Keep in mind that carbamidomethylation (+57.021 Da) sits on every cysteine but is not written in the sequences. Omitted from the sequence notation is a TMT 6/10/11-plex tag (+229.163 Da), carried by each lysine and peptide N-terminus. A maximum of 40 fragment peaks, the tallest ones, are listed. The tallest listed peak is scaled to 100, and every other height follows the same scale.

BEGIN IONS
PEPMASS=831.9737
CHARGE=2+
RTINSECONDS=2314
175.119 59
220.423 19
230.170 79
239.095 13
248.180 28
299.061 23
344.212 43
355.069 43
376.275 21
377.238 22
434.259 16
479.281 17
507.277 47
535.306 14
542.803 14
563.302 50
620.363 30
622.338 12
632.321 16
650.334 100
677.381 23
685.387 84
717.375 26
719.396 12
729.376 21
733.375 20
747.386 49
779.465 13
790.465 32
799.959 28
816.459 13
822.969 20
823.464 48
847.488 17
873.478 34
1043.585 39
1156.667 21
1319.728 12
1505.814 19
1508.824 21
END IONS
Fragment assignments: [(175.119, "y1"), (816.459, "y8"), (873.478, "y9"), (1043.585, "y11"), (1156.667, "y12"), (1319.728, "y13"), (344.212, "b1"), (507.277, "b2"), (620.363, "b3"), (677.381, "b4"), (790.465, "b5"), (847.488, "b6"), (479.281, "a2"), (822.969, "p-H2O^2"), (823.464, "p-NH3^2"), (230.170, "cleaved tag")]
Proposed peptides:
1. NYLGLGPSAVSTVR [0.99]
Mods: only the fixed ones; Chemical formula: C71[13C]4H124N19[15N]O22; Error: +1.5 ppm; Explained intensity: 44%; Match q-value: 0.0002; Order taken from the database: P7-V13

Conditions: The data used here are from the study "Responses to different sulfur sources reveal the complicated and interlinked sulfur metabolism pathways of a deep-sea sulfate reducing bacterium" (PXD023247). Taxonomy: Oceanidesulfovibrio marinus. Sample conditions: run type: fraction series; strain: CS1; material: cells. Protease for the digest: trypsin. Measured on Q Exactive Plus (HCD).